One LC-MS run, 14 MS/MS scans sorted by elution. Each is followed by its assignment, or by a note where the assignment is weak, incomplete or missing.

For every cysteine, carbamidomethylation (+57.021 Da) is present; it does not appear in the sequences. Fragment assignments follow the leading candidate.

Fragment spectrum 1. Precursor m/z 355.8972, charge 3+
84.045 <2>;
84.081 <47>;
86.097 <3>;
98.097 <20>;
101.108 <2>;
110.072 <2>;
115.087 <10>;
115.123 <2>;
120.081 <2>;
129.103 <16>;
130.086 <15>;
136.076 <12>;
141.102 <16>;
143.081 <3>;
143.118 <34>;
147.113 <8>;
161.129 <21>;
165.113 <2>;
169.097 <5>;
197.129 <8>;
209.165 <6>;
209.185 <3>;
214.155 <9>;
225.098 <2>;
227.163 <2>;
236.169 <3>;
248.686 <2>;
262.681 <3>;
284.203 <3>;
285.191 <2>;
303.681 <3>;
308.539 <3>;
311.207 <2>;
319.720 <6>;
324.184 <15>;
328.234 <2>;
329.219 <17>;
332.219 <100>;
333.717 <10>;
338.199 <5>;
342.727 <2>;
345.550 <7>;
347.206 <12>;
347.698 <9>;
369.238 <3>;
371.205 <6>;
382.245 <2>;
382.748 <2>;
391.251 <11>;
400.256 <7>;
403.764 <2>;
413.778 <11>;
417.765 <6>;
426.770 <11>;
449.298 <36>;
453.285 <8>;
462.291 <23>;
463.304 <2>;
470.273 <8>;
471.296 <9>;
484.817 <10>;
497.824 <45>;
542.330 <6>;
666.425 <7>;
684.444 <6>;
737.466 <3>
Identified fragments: none
Match: unassigned

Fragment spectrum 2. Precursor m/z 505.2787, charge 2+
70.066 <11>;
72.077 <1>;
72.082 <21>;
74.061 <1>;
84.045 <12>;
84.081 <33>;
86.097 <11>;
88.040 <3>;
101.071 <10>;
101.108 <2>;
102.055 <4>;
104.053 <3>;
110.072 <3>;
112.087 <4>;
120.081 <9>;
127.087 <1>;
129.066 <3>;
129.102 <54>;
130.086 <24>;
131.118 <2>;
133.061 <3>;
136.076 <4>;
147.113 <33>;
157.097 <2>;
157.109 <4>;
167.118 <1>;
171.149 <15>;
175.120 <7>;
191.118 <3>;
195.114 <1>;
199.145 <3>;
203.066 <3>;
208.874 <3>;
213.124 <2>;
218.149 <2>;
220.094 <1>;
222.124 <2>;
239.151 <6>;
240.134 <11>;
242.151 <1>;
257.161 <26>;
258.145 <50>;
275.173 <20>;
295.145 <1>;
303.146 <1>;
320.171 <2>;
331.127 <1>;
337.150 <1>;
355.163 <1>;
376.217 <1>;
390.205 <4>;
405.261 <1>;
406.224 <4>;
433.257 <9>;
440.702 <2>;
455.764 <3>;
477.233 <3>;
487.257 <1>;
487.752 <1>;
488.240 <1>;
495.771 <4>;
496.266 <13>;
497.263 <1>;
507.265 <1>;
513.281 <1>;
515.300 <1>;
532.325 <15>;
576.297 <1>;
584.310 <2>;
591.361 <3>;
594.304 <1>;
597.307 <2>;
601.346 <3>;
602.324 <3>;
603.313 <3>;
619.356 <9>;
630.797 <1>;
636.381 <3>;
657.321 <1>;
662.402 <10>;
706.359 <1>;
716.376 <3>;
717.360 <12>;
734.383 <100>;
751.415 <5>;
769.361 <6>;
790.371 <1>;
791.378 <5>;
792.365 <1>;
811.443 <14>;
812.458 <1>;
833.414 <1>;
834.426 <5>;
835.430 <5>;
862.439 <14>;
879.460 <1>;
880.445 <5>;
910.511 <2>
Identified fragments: none
Match: not identified
Some peaks fit a peptide that may have been co-isolated: RYIVSDQK (2+), giving 147.113 y(1), 275.173 y(2), 320.171 b(2), 433.257 b(3), 477.233 y(4), 532.325 b(4), 576.297 y(5), 619.356 b(5), 734.383 b(6), 862.439 b(7)

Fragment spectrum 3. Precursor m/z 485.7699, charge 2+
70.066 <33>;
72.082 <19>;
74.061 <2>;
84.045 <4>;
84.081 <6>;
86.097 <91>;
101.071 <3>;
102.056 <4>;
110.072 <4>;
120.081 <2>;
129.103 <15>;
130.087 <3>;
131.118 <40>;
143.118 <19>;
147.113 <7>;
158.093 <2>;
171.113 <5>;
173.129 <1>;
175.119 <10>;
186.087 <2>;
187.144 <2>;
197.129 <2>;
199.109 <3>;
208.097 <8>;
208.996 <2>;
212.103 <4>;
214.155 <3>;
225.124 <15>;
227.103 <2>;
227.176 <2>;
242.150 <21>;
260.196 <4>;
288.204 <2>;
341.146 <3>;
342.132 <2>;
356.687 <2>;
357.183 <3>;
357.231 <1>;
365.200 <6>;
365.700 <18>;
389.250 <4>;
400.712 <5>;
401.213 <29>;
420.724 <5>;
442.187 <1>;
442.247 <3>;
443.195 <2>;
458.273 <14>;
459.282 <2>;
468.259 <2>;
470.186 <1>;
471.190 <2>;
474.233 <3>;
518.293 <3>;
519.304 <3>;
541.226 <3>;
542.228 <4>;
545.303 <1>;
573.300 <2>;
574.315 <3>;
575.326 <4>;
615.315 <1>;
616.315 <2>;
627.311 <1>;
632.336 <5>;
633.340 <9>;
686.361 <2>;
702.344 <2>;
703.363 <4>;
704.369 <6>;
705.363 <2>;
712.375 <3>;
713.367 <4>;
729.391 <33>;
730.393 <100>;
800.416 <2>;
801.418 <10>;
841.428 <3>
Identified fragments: 175.119 y(1) +R, 288.204 y(2) +I, 389.250 y(3) +T, 518.293 y(4) +E, 632.336 y(5) +N, 729.391 y(6) +P, 365.200 y(6)++, 242.150 b(2) +LQ, 158.093 y(1)-NH3, 615.315 y(5)-NH3, 356.687 y(6)-NH3++, 225.124 b(2)-NH3, 214.155 a(2), 341.146 int PNE, 70.066 P immonium, 74.061 T immonium, 84.045 E-H2O immonium, 86.097 L/I immonium, 101.071 Q immonium, 102.056 E immonium
Match: LQPNETIR [0.95]
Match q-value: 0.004

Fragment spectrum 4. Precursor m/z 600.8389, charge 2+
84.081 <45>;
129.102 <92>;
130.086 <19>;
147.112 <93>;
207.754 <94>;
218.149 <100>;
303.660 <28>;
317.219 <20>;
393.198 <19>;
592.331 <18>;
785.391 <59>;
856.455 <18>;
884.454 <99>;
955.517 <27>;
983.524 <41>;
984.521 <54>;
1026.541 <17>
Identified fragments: none
Match: unknown

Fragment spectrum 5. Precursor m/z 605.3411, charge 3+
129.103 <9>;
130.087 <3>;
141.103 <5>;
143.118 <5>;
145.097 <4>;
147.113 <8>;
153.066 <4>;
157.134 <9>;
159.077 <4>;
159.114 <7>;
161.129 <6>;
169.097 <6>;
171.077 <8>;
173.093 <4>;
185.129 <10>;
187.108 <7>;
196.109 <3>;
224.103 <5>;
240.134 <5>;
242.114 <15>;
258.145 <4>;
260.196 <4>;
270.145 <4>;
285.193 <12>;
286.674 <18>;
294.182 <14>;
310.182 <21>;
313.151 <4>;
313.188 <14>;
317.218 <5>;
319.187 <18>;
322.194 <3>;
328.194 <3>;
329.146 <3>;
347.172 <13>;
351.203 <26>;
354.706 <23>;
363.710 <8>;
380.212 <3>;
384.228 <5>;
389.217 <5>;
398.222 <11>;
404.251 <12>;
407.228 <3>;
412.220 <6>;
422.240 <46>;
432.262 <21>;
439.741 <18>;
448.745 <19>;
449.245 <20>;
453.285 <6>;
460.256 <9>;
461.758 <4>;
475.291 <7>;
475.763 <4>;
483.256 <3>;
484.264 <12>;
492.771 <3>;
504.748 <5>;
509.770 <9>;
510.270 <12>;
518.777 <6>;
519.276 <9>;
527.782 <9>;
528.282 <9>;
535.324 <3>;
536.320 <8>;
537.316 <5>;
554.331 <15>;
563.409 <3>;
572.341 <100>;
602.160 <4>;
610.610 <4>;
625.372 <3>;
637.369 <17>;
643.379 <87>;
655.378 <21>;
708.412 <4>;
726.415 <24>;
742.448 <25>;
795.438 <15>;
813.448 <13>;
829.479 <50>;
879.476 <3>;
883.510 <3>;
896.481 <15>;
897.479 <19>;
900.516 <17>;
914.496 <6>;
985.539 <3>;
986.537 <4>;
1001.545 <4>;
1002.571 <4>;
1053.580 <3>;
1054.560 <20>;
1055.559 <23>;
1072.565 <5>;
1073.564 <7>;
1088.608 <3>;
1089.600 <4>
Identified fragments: none
Match: no confident match

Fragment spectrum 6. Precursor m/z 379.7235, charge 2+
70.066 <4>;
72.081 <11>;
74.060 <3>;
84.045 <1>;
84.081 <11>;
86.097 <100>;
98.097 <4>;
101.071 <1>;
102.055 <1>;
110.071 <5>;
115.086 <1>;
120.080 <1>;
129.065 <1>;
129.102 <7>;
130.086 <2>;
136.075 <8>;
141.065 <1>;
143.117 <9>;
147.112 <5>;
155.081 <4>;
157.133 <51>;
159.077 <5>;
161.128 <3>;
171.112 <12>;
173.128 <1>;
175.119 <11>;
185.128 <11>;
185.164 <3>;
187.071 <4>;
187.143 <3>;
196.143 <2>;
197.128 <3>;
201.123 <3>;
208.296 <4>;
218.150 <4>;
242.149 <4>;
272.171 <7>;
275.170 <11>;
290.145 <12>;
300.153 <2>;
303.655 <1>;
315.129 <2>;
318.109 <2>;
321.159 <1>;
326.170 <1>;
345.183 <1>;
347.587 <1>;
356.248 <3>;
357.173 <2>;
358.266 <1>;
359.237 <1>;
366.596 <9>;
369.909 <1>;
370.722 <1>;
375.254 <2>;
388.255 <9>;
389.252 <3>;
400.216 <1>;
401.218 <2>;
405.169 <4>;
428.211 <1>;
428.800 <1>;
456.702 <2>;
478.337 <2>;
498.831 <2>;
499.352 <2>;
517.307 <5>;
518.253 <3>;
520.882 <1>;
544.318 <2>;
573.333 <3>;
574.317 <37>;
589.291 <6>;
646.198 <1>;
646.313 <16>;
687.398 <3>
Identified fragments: 147.112 y(1) +K, 218.150 y(2) +A, 275.170 y(3) +G, 388.255 y(4) +I, 574.317 y(6) +GE, 687.398 y(7) +L, 185.128 b(2) +AL, 242.149 b(3) +G, 129.102 y(1)-H2O, 130.086 y(1)-NH3, 201.123 y(2)-NH3, 157.133 a(2), 370.722 p-H2O++, 101.071 int GA-CO, 129.065 int GA, 143.117 int LG-CO, 159.077 int GE-CO, 171.112 int LG, 187.071 int GE, 300.153 int LGE, 357.173 int GEIG, 84.045 E-H2O immonium, 84.081 K-NH3 immonium, 86.097 L/I immonium, 102.055 E immonium
Match: ALGEIGAK [0.95]
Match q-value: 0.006

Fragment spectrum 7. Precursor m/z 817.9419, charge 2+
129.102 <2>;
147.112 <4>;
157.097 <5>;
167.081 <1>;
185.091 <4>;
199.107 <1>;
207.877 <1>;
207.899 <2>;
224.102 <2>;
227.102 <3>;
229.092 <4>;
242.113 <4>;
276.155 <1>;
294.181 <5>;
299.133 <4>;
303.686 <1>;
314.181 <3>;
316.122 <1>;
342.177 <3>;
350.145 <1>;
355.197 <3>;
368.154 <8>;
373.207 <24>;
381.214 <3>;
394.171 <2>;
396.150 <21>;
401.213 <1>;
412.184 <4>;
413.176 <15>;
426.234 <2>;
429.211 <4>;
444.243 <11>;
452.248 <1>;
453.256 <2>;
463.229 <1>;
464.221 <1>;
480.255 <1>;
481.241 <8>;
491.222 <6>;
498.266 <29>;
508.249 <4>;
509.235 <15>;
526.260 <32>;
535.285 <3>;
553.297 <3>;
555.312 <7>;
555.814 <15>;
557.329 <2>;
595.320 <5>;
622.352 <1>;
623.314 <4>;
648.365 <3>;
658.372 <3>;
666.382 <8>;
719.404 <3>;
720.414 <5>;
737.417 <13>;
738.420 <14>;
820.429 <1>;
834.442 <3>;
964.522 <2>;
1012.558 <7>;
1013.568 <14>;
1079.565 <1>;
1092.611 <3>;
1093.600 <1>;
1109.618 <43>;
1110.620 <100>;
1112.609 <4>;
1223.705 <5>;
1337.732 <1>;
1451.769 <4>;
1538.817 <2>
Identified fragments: none
Match: not identified

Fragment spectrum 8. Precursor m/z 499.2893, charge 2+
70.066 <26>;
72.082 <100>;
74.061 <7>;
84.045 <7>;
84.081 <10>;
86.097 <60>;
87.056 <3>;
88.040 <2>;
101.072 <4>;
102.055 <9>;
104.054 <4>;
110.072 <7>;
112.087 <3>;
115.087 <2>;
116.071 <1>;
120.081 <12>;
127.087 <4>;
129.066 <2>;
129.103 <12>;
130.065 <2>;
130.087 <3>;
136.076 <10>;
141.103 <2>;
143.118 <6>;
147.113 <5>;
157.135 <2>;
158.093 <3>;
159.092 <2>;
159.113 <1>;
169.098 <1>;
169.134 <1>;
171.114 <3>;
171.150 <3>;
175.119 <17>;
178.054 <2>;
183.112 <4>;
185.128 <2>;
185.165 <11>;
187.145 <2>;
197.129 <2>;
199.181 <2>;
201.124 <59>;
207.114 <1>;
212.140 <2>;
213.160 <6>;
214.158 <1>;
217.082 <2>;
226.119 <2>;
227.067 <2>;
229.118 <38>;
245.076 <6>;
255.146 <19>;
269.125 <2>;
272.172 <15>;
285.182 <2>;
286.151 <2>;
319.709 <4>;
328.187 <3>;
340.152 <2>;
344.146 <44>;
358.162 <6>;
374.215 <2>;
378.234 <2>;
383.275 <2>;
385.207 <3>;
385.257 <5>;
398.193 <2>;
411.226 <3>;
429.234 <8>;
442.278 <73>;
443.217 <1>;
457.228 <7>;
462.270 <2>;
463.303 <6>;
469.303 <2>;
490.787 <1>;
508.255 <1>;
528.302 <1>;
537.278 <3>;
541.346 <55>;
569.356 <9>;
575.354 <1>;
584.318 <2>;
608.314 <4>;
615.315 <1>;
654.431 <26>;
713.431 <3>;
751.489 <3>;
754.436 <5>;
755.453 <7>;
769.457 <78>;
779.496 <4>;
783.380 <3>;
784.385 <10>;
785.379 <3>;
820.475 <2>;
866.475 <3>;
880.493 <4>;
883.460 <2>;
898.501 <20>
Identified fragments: none
Match: unidentified

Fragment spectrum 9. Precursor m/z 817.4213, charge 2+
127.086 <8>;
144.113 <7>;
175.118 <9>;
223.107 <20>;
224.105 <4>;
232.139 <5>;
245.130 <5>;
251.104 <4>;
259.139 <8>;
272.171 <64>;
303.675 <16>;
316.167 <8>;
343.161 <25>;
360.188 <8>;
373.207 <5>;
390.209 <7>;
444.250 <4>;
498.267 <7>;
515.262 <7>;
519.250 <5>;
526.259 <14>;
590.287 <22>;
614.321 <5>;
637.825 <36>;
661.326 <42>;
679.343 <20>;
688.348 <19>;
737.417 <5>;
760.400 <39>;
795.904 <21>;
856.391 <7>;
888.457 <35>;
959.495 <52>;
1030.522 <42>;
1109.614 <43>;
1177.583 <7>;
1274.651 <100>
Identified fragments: none
Match: no reliable match

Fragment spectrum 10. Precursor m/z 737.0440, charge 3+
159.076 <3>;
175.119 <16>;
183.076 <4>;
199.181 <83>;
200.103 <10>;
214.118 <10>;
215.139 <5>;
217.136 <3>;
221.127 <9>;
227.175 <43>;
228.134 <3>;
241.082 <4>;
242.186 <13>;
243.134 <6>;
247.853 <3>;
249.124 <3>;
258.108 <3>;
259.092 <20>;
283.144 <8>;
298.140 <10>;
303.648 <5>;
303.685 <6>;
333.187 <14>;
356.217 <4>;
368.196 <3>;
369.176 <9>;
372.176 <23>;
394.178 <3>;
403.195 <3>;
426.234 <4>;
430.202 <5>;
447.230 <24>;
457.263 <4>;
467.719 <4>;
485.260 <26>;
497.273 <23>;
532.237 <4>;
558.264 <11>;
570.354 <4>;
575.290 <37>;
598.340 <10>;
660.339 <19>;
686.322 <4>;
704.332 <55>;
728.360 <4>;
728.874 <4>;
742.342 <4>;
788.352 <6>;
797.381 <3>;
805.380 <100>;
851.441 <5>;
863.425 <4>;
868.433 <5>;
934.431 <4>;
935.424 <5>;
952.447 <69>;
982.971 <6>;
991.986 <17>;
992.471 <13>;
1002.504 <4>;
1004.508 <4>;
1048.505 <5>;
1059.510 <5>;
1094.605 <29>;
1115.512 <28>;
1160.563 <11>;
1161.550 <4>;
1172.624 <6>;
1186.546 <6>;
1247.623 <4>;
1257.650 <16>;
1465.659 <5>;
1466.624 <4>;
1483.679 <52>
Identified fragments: none
Match: unknown

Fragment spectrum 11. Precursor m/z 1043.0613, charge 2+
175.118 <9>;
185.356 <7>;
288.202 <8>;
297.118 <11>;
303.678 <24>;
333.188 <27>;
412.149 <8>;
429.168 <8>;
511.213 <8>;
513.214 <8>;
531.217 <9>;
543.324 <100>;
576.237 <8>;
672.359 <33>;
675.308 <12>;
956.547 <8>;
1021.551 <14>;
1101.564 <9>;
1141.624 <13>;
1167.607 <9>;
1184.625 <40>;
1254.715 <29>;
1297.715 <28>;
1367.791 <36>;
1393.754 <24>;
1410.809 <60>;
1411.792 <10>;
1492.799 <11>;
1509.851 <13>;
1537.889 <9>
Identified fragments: none
Match: no peptide assigned

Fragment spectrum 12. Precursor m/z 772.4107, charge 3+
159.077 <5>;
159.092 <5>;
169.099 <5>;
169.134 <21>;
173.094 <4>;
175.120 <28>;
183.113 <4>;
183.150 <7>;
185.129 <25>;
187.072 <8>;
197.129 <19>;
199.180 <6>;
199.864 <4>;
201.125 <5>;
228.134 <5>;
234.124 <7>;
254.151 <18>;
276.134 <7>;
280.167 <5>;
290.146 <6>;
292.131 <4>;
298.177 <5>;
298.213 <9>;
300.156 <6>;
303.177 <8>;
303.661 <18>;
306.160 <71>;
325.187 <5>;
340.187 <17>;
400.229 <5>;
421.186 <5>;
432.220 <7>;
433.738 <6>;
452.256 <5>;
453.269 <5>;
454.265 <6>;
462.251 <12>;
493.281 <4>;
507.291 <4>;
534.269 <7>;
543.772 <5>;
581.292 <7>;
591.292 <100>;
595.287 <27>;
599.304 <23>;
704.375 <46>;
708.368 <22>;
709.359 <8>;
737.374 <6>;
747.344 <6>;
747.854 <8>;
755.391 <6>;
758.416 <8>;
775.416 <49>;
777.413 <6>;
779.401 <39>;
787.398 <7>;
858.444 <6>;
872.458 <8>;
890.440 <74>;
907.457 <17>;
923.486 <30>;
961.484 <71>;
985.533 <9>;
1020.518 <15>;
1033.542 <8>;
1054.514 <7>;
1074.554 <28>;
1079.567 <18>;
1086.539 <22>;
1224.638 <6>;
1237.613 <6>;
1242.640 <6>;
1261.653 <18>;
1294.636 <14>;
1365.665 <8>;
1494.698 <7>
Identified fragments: none
Match: unassigned

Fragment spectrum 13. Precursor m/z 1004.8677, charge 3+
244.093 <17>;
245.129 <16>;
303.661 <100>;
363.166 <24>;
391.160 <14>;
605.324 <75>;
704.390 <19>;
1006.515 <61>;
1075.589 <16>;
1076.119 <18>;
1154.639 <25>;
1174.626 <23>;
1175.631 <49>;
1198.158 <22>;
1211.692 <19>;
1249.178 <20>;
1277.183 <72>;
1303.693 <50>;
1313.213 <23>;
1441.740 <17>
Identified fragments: none
Match: not identified

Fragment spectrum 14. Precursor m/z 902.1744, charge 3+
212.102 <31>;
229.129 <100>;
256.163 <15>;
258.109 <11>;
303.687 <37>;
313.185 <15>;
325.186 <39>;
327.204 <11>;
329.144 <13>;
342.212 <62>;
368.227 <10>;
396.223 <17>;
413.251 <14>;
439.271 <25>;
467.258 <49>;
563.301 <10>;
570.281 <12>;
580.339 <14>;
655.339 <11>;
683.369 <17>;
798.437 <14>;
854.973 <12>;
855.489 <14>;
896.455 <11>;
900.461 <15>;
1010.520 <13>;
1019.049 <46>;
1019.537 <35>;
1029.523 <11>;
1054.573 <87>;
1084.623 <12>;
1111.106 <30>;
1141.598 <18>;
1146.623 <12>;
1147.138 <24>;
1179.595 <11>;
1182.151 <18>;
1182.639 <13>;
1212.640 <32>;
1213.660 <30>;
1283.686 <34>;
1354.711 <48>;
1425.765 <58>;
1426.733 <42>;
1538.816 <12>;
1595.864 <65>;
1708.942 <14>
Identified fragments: none
Match: no peptide assigned

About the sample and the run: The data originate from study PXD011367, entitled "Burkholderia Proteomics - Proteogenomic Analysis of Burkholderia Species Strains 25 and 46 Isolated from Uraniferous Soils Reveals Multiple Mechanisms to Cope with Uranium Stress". The sample was taken from Burkholderia sp. H5.7(2011). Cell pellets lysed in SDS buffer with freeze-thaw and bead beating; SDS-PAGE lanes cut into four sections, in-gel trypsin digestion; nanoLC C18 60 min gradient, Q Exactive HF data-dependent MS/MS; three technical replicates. Conditions of this sample: strain: SRS-46; genome: SAMN08567954; material: cells; treatment: untreated (no uranium); dose: 0 µM uranium; time: 1 day; medium: 4 M medium with 0.04% yeast extract. For digestion, trypsin was used.